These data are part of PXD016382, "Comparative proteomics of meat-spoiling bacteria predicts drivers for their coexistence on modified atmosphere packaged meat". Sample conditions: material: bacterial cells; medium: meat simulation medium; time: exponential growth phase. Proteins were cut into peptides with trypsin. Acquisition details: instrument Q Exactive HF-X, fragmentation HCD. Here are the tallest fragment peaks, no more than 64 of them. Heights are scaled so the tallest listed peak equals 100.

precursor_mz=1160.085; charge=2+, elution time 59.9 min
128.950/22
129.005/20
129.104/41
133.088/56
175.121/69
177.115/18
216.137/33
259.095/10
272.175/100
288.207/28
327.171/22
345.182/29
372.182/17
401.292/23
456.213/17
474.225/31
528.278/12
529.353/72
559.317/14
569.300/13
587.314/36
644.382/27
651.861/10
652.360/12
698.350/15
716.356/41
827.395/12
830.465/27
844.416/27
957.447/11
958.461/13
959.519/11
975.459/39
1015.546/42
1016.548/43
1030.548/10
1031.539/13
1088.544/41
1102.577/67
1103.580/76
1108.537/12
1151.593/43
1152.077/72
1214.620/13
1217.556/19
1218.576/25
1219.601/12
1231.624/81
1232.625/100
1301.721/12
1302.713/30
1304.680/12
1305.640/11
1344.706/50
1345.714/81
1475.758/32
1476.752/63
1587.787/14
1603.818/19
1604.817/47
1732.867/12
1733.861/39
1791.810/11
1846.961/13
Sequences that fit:
* SKEELEQMIESGQWDQLLR | 99%
Modifications: none; Elemental formula: C99H159N27O35S; Monoisotopic mass: 2318.1213 Da; Matched intensity: 62%; Bonds covered: 16 of 18; Organism: Carnobacterium divergens; Neutral mass: 2318.155 Da
Assignments: 175.121 -> y1 | 216.137 -> b2 | 259.095 -> internal EE | 288.207 -> y2 | 327.171 -> b3-H2O | 345.182 -> b3 | 372.182 -> internal EEL | 401.292 -> y3 | 456.213 -> b4-H2O | 474.225 -> b4 | 529.353 -> y4 | 559.317 -> a5 | 569.300 -> b5-H2O | 587.314 -> b5 | 644.382 -> y5 | 698.350 -> b6-H2O | 716.356 -> b6 | 827.395 -> b7-NH3 | 830.465 -> y6 | 844.416 -> b7 | 957.447 -> b8-H2O | 975.459 -> b8 | 1015.546 -> y8 | 1016.548 -> y8 13C | 1088.544 -> b9 | 1102.577 -> y9 | 1103.580 -> y9 13C | 1231.624 -> y10 | 1232.625 -> y10 13C | 1344.706 -> y11 | 1345.714 -> y11 13C | 1475.758 -> y12 | 1603.818 -> y13 | 1732.867 -> y14